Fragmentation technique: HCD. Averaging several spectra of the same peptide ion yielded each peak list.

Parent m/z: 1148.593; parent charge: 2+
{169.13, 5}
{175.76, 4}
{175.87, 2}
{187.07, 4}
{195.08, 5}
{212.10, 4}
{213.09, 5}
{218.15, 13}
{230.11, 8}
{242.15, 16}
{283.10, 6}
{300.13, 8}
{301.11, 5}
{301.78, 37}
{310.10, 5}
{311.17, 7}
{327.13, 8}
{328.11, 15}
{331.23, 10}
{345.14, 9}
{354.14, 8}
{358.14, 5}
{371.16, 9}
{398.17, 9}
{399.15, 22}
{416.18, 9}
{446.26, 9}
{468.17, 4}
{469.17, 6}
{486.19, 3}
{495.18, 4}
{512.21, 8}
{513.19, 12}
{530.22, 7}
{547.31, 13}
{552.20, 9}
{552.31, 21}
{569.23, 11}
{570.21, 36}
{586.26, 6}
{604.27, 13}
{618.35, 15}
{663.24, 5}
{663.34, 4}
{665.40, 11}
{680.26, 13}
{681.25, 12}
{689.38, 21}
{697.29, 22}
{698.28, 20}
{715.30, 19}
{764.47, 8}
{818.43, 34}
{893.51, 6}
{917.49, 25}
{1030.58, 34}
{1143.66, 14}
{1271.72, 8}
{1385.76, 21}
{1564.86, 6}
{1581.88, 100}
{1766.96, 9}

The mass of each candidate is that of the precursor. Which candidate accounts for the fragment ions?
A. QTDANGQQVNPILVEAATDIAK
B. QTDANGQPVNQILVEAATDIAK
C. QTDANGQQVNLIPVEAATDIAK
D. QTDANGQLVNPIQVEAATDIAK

Answer: B
Compare the matched b and y ions: 17 for A, 19 for B, 15 for C and 15 for D.

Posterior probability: 99%
Assignments:
* 187.07 = internal-DA
* 212.10 = b2-18
* 213.09 = b2-17
* 218.15 = y2
* 230.11 = b2
* 242.15 = internal-QI
* 300.13 = internal-NGQ
* 301.11 = internal-DAN
* 311.17 = internal-PVN
* 327.13 = b3-18
* 328.11 = b3-17
* 331.23 = y3
* 345.14 = b3
* 358.14 = internal-DANG
* 398.17 = b4-18
* 399.15 = b4-17
* 416.18 = b4
* 446.26 = y4
* 512.21 = b5-18
* 513.19 = b5-17
* 530.22 = b5
* 547.31 = y5
* 552.31 = internal-PVNQI
* 569.23 = b6-18
* 570.21 = b6-17
* 618.35 = y6
* 665.40 = internal-PVNQIL
* 689.38 = y7
* 697.29 = b7-18
* 698.28 = b7-17
* 715.30 = b7
* 818.43 = y8
* 917.49 = y9
* 1030.58 = y10
* 1143.66 = y11
* 1271.72 = y12
* 1385.76 = y13
* 1564.86 = y15-17
* 1581.88 = y15
* 1766.96 = y17